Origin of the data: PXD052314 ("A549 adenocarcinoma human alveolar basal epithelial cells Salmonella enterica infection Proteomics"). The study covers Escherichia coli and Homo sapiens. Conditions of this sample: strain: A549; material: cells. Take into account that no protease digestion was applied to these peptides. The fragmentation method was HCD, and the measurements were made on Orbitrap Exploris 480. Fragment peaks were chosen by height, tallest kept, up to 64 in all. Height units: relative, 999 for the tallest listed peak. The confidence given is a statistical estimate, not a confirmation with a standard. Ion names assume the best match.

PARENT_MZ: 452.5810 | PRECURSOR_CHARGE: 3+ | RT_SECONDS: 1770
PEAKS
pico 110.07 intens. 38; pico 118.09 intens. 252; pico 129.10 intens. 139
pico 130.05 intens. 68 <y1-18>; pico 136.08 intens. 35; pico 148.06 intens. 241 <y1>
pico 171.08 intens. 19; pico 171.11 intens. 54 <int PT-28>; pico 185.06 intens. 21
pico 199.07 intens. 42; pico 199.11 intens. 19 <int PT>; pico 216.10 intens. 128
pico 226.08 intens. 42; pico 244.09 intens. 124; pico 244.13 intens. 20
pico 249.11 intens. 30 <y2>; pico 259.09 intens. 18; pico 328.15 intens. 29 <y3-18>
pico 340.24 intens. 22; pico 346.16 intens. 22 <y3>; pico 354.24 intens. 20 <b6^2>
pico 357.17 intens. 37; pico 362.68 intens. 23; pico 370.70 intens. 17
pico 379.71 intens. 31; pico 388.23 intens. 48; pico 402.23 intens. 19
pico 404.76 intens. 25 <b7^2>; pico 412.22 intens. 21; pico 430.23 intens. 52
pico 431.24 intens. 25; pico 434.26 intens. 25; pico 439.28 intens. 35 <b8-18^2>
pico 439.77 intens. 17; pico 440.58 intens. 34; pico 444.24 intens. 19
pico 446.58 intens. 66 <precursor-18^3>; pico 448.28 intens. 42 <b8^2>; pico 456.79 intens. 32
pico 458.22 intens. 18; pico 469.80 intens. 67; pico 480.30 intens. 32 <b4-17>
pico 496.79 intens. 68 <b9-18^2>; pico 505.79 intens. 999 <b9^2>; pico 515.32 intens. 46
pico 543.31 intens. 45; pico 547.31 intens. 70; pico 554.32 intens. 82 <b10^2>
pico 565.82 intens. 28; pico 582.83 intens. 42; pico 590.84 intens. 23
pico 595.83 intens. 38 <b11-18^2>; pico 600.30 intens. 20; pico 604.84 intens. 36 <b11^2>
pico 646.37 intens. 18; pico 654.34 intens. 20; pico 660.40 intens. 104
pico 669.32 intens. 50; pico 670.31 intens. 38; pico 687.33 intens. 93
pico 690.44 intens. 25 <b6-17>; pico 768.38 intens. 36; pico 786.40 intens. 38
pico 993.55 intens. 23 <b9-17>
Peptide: RRLAPITSDPTE, probability 99%
Formula: C57H98N18O20
Precursor mass error: +0.5 ppm
Intensity explained: 49%
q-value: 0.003
Neutral mass: 1354.721 Da